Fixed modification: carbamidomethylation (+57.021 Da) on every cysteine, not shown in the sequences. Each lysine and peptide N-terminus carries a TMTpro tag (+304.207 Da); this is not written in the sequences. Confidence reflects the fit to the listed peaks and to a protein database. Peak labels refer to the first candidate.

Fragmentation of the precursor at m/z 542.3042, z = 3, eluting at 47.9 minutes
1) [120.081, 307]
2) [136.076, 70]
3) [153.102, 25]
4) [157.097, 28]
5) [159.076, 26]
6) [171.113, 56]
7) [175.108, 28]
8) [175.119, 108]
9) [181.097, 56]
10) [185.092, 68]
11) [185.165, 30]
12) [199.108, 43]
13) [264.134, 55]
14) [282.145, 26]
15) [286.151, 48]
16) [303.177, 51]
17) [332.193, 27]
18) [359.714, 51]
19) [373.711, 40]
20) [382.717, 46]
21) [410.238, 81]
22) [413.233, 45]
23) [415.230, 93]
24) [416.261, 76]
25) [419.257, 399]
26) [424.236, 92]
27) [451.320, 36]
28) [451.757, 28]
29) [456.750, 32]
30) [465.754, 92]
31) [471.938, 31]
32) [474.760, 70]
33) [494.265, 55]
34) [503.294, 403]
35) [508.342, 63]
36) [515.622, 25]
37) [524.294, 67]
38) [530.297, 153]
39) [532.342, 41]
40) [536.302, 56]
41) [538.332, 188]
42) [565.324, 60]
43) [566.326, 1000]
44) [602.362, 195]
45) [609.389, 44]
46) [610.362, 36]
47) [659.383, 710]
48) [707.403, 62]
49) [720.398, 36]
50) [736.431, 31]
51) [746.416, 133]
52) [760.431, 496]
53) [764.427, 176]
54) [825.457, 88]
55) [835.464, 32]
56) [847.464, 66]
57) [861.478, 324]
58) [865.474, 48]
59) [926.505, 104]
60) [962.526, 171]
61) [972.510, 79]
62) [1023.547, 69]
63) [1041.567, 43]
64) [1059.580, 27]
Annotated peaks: 175.119 = y1 +R, 303.177 = y2 +Q, 416.261 = y3 +L, 503.294 = y4 +S, 602.362 = y5 +V, 659.383 = y6 +G, 760.431 = y7 +T, 861.478 = y8 +T, 962.526 = y9 +T, 1059.580 = y10 +P, 530.297 = y10 2+, 419.257 = b1 +N, 566.326 = b2 +F, 764.427 = b4 +PT, 865.474 = b5 +T, 1023.547 = b7 +TG, 286.151 = y2-NH3, 1041.567 = y10-H2O, 746.416 = b4-H2O, 847.464 = b5-H2O, 538.332 = a2, 736.431 = a4, 536.302 = precursor-H2O 3+, 157.097 = internal GV, 159.076 = internal TG, 171.113 = internal PT-CO, 181.097 = internal PT-H2O, 199.108 = internal PT, 120.081 = imm(F)
Peptide: NFPTTTGVSLQR (firm)
Modifications: only the fixed ones | Chemical formula: C65[13C]7H118N18[15N]2O22 | Mass error: +0.2 ppm | Matched intensity: 75% | Backbone bonds with an ion: 11 of 11 | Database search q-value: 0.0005 | Organism: Mus musculus | Measured neutral mass: 1623.891 Da | Residues the ladder does not order: none

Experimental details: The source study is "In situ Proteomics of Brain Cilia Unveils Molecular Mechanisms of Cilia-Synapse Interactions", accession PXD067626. The sample is from Mus musculus. Sample details: extract: streptavidin-enriched biotinylated proteins; fraction: fraction 9. Proteolysis: trypsin. Frag. method: HCD.